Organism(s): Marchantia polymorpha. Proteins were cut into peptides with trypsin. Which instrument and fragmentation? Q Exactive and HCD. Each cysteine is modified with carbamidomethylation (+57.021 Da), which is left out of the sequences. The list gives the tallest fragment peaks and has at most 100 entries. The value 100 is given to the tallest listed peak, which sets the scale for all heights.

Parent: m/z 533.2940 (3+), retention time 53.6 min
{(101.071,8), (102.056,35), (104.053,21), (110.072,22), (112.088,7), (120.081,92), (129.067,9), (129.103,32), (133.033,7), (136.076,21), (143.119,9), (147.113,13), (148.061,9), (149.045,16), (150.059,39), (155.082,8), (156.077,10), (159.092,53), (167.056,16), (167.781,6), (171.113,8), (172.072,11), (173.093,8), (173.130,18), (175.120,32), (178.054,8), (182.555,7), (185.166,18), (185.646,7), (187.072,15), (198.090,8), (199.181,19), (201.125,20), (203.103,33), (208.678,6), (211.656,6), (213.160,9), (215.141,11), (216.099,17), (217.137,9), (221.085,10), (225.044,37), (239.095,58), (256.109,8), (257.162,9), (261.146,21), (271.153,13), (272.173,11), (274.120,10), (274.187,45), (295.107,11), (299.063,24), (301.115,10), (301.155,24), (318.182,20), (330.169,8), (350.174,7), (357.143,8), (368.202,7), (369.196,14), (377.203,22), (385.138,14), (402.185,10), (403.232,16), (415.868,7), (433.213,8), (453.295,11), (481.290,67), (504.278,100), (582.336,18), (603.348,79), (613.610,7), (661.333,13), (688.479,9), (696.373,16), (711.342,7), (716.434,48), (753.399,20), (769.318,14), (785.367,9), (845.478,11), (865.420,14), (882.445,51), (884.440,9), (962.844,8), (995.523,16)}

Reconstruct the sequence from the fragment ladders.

At charge 3+, a precursor m/z of 533.2940 gives a neutral mass of 1596.860 Da.

From the C-terminus, the y series, with water plus one proton (19.018) as its origin:
y1 175.120: +156.102 = R
y2 274.187: +99.067 = V
y3 403.232: +129.045 = E
y4 504.278: +101.046 = T
y5 603.348: +99.070 = V
y6 716.434: +113.086 = L/I
y7 845.478: +129.044 = E
From the last y ion to the whole peptide (MH+): 752.39 = residues left unassigned

b series, reading in from the N-terminus, initial value a proton (1.007):
b ion 271.153: +270.146 = maybe N + R; order not shown
b ion 368.202: +97.049 = P
b ion 481.290: +113.088 = L/I
b ion 582.336: +101.046 = T
b ion 696.373: +114.037 = N
b ion 753.399: +57.026 = G
b ion 882.445: +129.046 = E
b ion 995.523: +113.078 = L/I

Reading, N- to C-terminus: [270.146]PLTNGELVTEVR (unresolved stretches are given as masses). Each L may be isoleucine.

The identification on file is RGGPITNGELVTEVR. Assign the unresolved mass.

RGG weighs 270.144, for the gap of 270.146.
Peptide mass: 1596.858 Da (calculated).

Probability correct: 0.99
Fragment matches: 102.056 -> immonium E, 112.088 -> immonium R-NH3, 175.120 -> y1, 257.162 -> y2-NH3, 271.153 -> b3, 274.187 -> y2, 301.115 -> internal NGE, 330.169 -> internal VTE, 368.202 -> b4, 377.203 -> b8^2, 403.232 -> y3, 433.213 -> b9-NH3^2, 453.295 -> a5, 481.290 -> b5, 504.278 -> y4, 582.336 -> b6, 603.348 -> y5, 696.373 -> b7, 716.434 -> y6, 753.399 -> b8, 845.478 -> y7, 865.420 -> b9-NH3, 882.445 -> b9, 995.523 -> b10